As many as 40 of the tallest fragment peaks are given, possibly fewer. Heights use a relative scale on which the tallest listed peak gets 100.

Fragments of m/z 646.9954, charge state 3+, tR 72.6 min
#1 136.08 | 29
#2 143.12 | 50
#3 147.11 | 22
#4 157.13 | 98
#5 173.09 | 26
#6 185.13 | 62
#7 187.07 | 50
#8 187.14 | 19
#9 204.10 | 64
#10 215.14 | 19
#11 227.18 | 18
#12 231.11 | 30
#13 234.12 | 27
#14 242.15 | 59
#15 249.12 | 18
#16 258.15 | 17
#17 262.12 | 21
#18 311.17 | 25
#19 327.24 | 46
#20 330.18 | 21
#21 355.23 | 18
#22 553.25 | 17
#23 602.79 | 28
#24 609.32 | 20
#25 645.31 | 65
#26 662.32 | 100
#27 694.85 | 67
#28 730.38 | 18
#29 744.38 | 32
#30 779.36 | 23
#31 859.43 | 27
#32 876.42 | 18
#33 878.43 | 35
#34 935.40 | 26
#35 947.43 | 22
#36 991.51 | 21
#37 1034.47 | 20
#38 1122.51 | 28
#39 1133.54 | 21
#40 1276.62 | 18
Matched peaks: 157.13 -> a2, 173.09 -> internal TA, 185.13 -> b2, 187.07 -> y2-NH3, 204.10 -> y2, 231.11 -> internal FT-H2O, 242.15 -> b3, 249.12 -> internal FT, 258.15 -> internal GIS, 327.24 -> a4, 355.23 -> b4, 645.31 -> b12²⁺, 694.85 -> b13²⁺, 744.38 -> b14²⁺, 859.43 -> b16-H2O²⁺
Candidate: ALGISPFHEHAEVVFTAN - 90%
Chemical formula: C89H131N23O26
Precursor mass error: +0.4 ppm
Matched intensity: 50%
Bond coverage: 7 of 17
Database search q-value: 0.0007
From protein: Transthyretin (TTR, P02766)
Taxon: Homo sapiens

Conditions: Sample species: Homo sapiens. Sample conditions: material: wound fluid; clinical group: fingertip amputation wound; treatment: silicone finger cap. Proteins were proteolysed with trypsin. MS/MS acquired on Q Exactive HF.